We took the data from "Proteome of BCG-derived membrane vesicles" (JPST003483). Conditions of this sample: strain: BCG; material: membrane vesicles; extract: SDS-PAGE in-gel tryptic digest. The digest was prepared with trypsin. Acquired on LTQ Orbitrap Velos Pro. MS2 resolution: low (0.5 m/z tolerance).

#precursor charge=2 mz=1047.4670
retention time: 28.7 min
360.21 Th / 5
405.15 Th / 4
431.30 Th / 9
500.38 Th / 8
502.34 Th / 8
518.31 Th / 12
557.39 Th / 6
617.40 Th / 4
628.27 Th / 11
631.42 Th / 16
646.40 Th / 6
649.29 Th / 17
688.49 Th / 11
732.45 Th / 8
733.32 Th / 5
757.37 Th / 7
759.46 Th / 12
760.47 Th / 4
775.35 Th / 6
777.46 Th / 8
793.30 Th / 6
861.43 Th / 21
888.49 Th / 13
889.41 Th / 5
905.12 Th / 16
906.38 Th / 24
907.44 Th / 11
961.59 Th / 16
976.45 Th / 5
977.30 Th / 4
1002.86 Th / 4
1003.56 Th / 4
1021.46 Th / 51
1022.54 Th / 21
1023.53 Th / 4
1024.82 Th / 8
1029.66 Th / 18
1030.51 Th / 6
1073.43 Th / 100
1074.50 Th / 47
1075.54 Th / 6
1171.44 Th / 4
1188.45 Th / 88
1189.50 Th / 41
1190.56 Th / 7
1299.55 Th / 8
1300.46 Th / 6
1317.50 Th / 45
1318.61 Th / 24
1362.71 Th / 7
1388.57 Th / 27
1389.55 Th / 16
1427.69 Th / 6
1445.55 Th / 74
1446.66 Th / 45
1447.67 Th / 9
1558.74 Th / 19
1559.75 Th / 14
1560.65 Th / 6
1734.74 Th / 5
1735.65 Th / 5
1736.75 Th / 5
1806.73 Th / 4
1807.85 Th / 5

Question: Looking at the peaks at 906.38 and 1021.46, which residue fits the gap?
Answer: The step is 115.08; aspartate (D) has residue mass 115.03 and matches it.

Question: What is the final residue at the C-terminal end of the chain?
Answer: Arginine, R.

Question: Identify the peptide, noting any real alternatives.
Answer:
* TAISYLGAEDPDEDDAAANR, 99%

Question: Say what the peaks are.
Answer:
1073.43 y10
1188.45 y11
1445.55 y14
1021.46 b10
1074.50 y10 iso1
1317.50 y12
1446.66 y14 iso1
1189.50 y11 iso1
1388.57 y13
906.38 b9
1318.61 y12 iso1
1022.54 b10 iso1
861.43 y8
1558.74 y15
649.29 b6
1389.55 y13 iso1
905.12 y17^2
961.59 y18^2
631.42 b6-H2O
1559.75 y15 iso1
888.49 b9-H2O
518.31 b5-H2O
759.46 b8-H2O
907.44 b9 iso1
688.49 b7-H2O
431.30 y4
1299.55 y12-H2O
777.46 b8
502.34 y5
732.45 y7
1362.71 b13
1427.69 y14-H2O
360.21 y3
976.45 y9
1734.74 b17
1735.65 b17 iso1
733.32 y7 iso1
617.40 y6
1171.44 y11-NH3
1003.56 b10-H2O
760.47 b8-H2O iso1
977.30 y9 iso1